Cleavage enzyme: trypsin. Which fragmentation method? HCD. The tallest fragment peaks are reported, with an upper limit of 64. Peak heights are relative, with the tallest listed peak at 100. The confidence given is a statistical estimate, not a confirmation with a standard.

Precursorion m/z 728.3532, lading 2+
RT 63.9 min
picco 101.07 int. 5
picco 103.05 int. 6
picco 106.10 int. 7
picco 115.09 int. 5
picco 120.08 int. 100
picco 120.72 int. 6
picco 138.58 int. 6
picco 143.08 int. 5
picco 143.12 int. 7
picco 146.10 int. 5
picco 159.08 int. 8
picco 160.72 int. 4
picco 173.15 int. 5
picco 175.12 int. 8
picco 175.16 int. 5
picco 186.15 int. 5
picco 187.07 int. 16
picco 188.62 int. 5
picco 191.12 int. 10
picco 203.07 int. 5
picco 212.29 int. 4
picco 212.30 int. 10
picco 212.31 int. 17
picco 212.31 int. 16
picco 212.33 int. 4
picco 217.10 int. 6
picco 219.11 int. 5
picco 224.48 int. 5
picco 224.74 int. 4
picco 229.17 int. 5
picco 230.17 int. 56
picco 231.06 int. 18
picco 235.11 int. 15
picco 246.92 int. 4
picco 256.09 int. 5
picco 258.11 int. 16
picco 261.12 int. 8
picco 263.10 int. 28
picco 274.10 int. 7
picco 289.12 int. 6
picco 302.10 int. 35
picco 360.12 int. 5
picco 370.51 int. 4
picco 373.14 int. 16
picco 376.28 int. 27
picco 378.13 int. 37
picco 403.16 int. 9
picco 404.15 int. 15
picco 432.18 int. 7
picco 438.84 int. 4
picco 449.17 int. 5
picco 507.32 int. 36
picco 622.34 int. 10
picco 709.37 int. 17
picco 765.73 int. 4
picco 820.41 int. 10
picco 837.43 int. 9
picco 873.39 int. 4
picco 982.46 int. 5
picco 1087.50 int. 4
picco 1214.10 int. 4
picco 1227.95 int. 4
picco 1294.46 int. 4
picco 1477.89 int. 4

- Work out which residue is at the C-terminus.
  It is lysine (K).

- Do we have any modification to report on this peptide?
  The answer is yes: a TMT 6/10/11-plex tag on K11.

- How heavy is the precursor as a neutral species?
  (m/z − 1.00728) × 2 = 1454.692 Da.

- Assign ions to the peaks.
  376.28 [y1], 507.32 [y2], 622.34 [y3], 709.37 [y4], 837.43 [y5], 263.10 [b2], 378.13 [b3], 449.17 [b4], 820.41 [y5-NH3], 360.12 [b3-H2O], 235.11 [a2], 115.09 [internal AA-CO], 143.08 [internal AA], 159.08 [internal DA-CO], 187.07 [internal DA], 203.07 [internal SD], 231.06 [internal DD], 258.11 [internal DAA], 302.10 [internal DDA], 373.14 [internal DDAA], 101.07 [immonium Q], 120.08 [immonium F], 230.17 [tag ion]

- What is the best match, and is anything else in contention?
  1) FDDAAVQSDMK(tmt) (confident)

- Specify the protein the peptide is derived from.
  Heat shock 70 kDa protein cognate 4 (Hsc70-4, P11147), residues 78 to 88.

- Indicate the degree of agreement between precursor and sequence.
  By calculation the m/z is 728.3530, which means an error of +0.3 ppm.

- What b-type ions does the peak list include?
  b2, b3 and b4.

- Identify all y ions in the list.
  y1, y2, y3, y4 and y5.